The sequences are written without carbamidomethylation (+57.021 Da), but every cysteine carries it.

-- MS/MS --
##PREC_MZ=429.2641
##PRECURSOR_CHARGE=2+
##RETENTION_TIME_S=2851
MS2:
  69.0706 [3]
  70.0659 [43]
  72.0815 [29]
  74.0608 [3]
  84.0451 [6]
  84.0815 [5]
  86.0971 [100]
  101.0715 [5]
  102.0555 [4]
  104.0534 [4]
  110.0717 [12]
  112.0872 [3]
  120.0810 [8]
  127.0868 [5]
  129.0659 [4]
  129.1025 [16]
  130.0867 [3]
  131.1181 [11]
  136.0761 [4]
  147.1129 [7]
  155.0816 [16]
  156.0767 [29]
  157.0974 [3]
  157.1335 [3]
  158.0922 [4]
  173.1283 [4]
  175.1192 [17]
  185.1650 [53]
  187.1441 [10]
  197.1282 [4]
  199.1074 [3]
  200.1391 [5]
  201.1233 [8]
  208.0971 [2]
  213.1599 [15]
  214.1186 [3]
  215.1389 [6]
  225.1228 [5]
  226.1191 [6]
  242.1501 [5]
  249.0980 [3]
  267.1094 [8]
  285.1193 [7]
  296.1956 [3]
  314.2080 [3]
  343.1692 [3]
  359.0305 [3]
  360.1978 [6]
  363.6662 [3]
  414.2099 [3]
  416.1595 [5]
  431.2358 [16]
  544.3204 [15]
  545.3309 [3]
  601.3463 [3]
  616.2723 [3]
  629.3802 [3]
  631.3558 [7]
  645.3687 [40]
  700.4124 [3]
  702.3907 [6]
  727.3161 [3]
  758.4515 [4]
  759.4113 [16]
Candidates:
- VITLAGQR	near certain, 99%
Elemental formula: C37H68N12O11
Monoisotopic mass: 856.5131 Da
Mass error: +0.7 ppm
Explained intensity: 56%
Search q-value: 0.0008
Protein: Phosphatidylinositol-4,5-bisphosphate 4-phosphatase (pipp-4p, A0ACB0DPY6)
Taxon: Caenorhabditis elegans
Peak labels: y1 = 175.1192; y3 = 360.1978; y4 = 431.2358; y5 = 544.3204; y6 = 645.3687; y7 = 758.4515; b2 = 213.1599; b3 = 314.2080; y1-NH3 = 158.0922; y3-NH3 = 343.1692; y4-NH3 = 414.2099; b3-H2O = 296.1956; a2 = 185.1650; internal-AG = 129.0659; internal-IT-CO = 187.1441; internal-IT-H2O = 197.1282; internal-IT = 215.1389; internal-LAG = 242.1501; imm V = 72.0815; imm T = 74.0608; imm Q-NH3 = 84.0451; imm L/I = 86.0971; imm Q = 101.0715; imm R-NH3 = 112.0872

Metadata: The study covers Caenorhabditis elegans and Homo sapiens. Worm lysates were used for GFP-Trap or UV-crosslinked biotinylated-probe mRNA pull-down. Bound proteins were digested on-bead with the iST kit (trypsin) and measured label-free on a Q Exactive HF. The enzyme used for digestion was trypsin. Data were collected with HCD fragmentation on Q Exactive HF.